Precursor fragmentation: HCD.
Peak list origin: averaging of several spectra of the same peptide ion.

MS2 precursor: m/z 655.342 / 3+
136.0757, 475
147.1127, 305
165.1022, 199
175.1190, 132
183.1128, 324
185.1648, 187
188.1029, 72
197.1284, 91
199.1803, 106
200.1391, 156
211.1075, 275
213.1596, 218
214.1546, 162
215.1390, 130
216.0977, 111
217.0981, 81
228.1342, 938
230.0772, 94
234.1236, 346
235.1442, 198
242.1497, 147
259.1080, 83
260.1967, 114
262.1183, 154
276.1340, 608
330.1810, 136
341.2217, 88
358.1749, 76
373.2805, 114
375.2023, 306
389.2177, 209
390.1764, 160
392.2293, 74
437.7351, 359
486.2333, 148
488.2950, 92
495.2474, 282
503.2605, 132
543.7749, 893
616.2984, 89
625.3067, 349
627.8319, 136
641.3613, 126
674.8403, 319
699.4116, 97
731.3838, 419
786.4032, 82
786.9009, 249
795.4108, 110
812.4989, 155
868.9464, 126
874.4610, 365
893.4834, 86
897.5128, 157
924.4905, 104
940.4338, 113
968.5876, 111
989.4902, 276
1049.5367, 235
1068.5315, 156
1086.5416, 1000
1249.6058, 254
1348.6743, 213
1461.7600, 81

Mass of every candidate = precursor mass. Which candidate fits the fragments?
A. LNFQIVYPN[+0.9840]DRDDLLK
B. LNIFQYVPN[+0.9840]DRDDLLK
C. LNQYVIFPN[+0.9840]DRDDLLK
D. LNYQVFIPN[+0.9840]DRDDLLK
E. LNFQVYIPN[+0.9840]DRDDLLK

The peptide is LNFQIVYPN[+0.9840]DRDDLLK (A). Matched b and y ions stand at 20 for A, 15 for B, 13 for C, 12 for D and 17 for E.

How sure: secure
Peak identities:
y1	147.1127
y2	260.1967
y3	373.2805
y7	874.4610
y7^2	437.7351
y8	989.4902
y8^2	495.2474
y9	1086.5416
y9^2	543.7749
y10	1249.6058
y10^2	625.3067
y11	1348.6743
y11^2	674.8403
y12	1461.7600
y12^2	731.3838
y13^2	795.4108
y14^2	868.9464
b2	228.1342
b3	375.2023
b4	503.2605
y9-H2O	1068.5315
y10-H2O^2	616.2984
y13-H2O^2	786.4032
y13-NH3^2	786.9009
b2-NH3	211.1075
b3-NH3	358.1749
b4-NH3	486.2333
a2	200.1391
int(IV-CO)	185.1648
int(IV)	213.1596
int(QI-CO)	214.1546
int(NF-CO)	234.1236
int(QI)	242.1497
int(NF)	262.1183
int(FQ)	276.1340
int(QIV)	341.2217
int(FQI)	389.2177
int(NFQ)	390.1764
imm(Y)	136.0757